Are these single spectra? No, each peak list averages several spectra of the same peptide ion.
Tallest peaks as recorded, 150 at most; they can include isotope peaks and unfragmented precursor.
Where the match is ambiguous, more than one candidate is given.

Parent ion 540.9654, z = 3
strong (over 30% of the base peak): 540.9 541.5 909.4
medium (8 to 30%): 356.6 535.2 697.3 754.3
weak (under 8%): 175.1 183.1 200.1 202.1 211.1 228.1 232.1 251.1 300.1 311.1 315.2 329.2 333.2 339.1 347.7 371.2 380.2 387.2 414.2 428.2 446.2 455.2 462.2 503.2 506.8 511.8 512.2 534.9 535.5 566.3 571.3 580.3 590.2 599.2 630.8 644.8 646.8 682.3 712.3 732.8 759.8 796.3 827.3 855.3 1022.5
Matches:
1. INTLRPVDLHETGR: 99%
Molecular formula: C69H117N23O22
Protein's organism: Rattus norvegicus
Fragment ions: 333.2 -> y3+, 462.2 -> y4+, 599.2 -> y5+, 712.3 -> y6+, 356.6 -> y6++, 590.2 -> y10++, 646.8 -> y11++, 697.3 -> y12++, 754.3 -> y13++, 228.1 -> b2+, 909.4 -> b8+, 1022.5 -> b9+, 644.8 -> b11++, 535.2 -> parent-H2O+++

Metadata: The sample under study is from Rattus norvegicus. Fragmentation = CID. Low-resolution MS/MS; allow 0.5 m/z on fragment masses.